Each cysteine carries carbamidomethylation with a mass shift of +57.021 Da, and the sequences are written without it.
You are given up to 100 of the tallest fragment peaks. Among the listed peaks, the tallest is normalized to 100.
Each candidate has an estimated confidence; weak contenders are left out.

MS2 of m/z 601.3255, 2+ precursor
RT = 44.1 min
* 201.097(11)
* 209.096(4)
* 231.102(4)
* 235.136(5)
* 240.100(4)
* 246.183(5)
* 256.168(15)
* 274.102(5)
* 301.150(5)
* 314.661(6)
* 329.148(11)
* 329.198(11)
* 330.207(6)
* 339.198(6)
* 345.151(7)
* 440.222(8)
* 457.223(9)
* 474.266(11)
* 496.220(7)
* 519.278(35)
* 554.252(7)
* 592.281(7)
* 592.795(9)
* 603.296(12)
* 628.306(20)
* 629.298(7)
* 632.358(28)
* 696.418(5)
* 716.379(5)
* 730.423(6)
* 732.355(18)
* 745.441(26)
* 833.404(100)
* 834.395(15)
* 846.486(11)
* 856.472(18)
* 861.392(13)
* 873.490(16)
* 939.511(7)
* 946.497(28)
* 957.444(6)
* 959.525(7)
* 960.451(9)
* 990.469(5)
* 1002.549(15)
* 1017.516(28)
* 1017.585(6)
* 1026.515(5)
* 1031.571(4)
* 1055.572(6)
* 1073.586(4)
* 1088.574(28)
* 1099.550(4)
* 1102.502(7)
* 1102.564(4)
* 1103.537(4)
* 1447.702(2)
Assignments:
519.278  y5+
632.358  y6+
745.441  y7+
856.472  y8-NH3+
873.490  y8+
1002.549  y9+
329.148  b4+
1055.572  y10-H2O+
246.183  y2+
274.102  int. GSE
301.150  a4+
1073.586  y10+
Peptide candidates:
1. GAAEQLIGSEVK (confidence 99%)
Theoretical neutral mass: 1200.6350 Da; Intensity explained: 26%; Bond coverage: 7 of 11; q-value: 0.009; Measured neutral mass: 1200.636 Da

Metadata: The sample is from Oncorhynchus mykiss. The sample: material: posterior intestinal mucosa; treatment: mock exposure (sterile tryptic soya broth); time: 3 days post exposure; extract: FASP tryptic digest. The proteins underwent trypsin digestion. Mass spectrometer: TripleTOF 5600.